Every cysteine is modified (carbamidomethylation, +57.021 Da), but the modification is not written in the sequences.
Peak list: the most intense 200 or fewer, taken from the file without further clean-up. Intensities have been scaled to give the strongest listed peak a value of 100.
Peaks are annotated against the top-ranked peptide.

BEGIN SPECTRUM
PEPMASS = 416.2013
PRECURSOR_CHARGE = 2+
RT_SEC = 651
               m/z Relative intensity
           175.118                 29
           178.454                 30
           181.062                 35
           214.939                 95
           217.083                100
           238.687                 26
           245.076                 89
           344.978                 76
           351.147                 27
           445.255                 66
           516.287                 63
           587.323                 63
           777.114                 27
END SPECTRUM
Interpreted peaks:
217.083: a2
245.076: b2
445.255: y4
516.287: y5
587.323: y6
175.118: y1
Putative IDs: {"DEAAAAQR": 0.99}
Mods: none | Chemical formula: C32H54N12O14 | Precursor error: -0.2 ppm | Matched intensity: 56% | Bond coverage: 4 of 7 | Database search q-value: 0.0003 | Protein: Phosphate-binding protein PstS 3 (pstS3, P9WGT7) | Position in protein: 110-117 | Taxon: Mycobacterium tuberculosis

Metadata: The sample is from Mycobacterium tuberculosis. Proteogenomic and multi-omics characterisation of Mycobacterium tuberculosis strain RUS_B0, a representative of the Beijing B0/W148 cluster, compared with reference strain H37Rv. Label-free proteomics of cultured cells was combined with genome and RNA-seq data to find expression differences, correct gene start sites and identify new genes; the H37Rv proteome came from a separate dataset. Recorded for this sample: material: cells; medium: Middlebrook 7H9 with OADC; extract: whole-cell lysate, in-gel trypsin digest. The protease here was trypsin. Instrument: Q Exactive.